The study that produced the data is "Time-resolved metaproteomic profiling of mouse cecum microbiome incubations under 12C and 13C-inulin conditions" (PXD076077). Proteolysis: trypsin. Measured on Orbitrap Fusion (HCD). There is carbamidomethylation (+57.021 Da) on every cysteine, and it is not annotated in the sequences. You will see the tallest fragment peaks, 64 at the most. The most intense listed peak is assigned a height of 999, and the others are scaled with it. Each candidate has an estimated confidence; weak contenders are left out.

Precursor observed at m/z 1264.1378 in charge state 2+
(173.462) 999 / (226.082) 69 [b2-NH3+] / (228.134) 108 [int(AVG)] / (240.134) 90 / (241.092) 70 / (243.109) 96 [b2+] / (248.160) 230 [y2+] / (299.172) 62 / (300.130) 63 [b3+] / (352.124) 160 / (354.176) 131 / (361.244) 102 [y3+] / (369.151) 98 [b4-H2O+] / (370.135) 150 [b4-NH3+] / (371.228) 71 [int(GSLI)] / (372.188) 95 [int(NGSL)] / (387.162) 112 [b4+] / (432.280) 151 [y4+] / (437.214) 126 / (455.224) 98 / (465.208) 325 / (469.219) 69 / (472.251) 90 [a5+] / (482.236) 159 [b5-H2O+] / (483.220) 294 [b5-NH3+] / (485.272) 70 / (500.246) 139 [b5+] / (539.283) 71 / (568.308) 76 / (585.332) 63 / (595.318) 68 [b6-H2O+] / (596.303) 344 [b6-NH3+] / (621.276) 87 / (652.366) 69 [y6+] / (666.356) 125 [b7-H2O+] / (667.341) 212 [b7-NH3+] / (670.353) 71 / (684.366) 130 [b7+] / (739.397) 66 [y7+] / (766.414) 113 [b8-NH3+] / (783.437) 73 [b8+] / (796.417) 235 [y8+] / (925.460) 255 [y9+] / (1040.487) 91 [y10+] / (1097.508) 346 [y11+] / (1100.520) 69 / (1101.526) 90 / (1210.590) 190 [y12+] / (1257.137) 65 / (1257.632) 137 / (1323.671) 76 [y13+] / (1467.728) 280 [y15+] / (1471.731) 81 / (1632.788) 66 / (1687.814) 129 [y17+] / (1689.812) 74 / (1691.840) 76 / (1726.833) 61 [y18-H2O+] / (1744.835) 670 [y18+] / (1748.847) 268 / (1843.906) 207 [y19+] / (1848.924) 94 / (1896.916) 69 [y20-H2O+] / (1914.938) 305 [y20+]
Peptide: QNGSLIAVGGYGSLLGDEGSGYAITK
Estimated probability: 0.99
Mods: none | Theoretical neutral mass: 2526.2602 Da | Mass error: +0.3 ppm | Share of listed intensity explained: 63% | Bond coverage: 20 of 25 | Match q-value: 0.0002